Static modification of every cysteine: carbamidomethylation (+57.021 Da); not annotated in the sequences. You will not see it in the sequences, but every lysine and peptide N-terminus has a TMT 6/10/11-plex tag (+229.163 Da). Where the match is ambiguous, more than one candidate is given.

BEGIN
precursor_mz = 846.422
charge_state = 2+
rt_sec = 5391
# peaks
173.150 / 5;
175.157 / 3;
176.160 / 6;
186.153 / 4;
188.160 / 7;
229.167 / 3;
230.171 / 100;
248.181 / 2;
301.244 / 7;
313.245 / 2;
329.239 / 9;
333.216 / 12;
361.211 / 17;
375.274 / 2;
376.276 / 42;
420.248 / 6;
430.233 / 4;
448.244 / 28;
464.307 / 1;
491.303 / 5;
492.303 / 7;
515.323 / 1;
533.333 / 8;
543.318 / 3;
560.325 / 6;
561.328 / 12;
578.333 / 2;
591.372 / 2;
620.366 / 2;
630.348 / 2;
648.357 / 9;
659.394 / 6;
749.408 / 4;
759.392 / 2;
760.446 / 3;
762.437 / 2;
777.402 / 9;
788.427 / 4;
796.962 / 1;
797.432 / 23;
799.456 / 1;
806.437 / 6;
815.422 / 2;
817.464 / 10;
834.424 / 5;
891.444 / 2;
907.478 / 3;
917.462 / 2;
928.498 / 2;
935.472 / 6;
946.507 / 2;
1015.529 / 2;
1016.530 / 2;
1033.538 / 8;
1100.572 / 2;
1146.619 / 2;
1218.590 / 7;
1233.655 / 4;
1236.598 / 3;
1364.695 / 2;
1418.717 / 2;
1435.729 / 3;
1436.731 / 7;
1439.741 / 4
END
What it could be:
- MSISEGTVS(+79.97)DK - fairly high, 95%
Modifications: phosphorylation on S9
Order not fixed by the main ion series: V8-S9
Labelled peaks: [(230.171, "whole tag"), (333.216, "a1"), (361.211, "b1"), (376.276, "y1"), (420.248, "a2"), (430.233, "b2-18"), (448.244, "b2"), (491.303, "y2"), (533.333, "a3"), (543.318, "b3-18"), (560.325, "y3-98"), (561.328, "b3"), (620.366, "a4"), (630.348, "b4-18"), (648.357, "b4"), (659.394, "y4-98"), (749.408, "a5"), (759.392, "b5-18"), (760.446, "y5-98"), (777.402, "b5"), (797.432, "precursor-98(2+)"), (817.464, "y6-98"), (834.424, "b6"), (907.478, "a7"), (917.462, "b7-18"), (935.472, "b7"), (946.507, "y7-98"), (1016.530, "b8-18"), (1033.538, "y8-98"), (1146.619, "y9-98"), (1218.590, "b10-98"), (1233.655, "y10-98")]

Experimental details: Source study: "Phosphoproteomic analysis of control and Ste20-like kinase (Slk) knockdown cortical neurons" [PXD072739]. Biological source: Mus musculus. The study asks which phosphorylation sites in mouse cortical neurons depend on the kinase SLK. Cultured neurons were transduced with control or shRNA against Slk lentivirus (5 replicates each), TMT10plex-labelled, combined, phospho-enriched and fractionated, so each run holds all conditions mixed. Sample conditions: material: cultured cortical neurons; time: 14-15 days in vitro; medium: Basal Medium Eagle with B-27, FBS, glucose, L-glutamine; extract: phosphopeptide enrichment; mixed conditions: control vector (channels 126-128C) and Slk knockdown shRNA (channels 129N-131). The proteins had been digested by trypsin. The peptide ions were fragmented by HCD; the mass spectrometer was Q Exactive.